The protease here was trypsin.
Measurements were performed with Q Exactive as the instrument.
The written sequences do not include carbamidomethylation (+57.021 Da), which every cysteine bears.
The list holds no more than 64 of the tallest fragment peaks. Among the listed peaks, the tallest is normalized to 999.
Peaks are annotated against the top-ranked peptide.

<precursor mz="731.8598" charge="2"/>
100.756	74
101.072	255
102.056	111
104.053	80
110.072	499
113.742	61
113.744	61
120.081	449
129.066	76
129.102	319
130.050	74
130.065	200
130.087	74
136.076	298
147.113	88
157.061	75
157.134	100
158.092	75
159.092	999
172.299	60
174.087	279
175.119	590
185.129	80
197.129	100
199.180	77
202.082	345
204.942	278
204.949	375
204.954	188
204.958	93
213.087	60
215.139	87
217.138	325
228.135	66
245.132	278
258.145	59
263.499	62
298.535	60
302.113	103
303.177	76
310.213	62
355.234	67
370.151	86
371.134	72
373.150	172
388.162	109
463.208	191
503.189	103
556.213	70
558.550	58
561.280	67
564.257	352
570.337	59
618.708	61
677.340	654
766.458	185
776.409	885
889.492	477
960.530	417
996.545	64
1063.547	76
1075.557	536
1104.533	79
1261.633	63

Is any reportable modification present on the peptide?
Modifications to report: none.

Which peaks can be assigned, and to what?
175.119 (y1 +R), 303.177 (y2 +Q), 463.208 (y3 +C), 564.257 (y4 +T), 677.340 (y5 +L), 776.409 (y6 +V), 889.492 (y7 +I), 960.530 (y8 +A), 1075.557 (y9 +D), 1261.633 (y10 +W), 202.082 (b2 +NS), 388.162 (b3 +W), 503.189 (b4 +D), 158.092 (y1-NH3), 370.151 (b3-H2O), 371.134 (b3-NH3), 556.213 (b5-H2O), 174.087 (a2), 157.134 (internal AI-CO), 185.129 (internal AI), 197.129 (internal LT-H2O), 215.139 (internal LT), 302.113 (internal WD), 373.150 (internal WDA), 101.072 (imm(Q)), 159.092 (imm(W))

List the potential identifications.
NSWDAIVLTCQR [firm]
Another precursor seems to contribute: QLLLETPVPVAQR/2 at m/z 732.43, with 355.234 (b3), 570.337 (y5), 766.458 (y7), 996.545 (y9)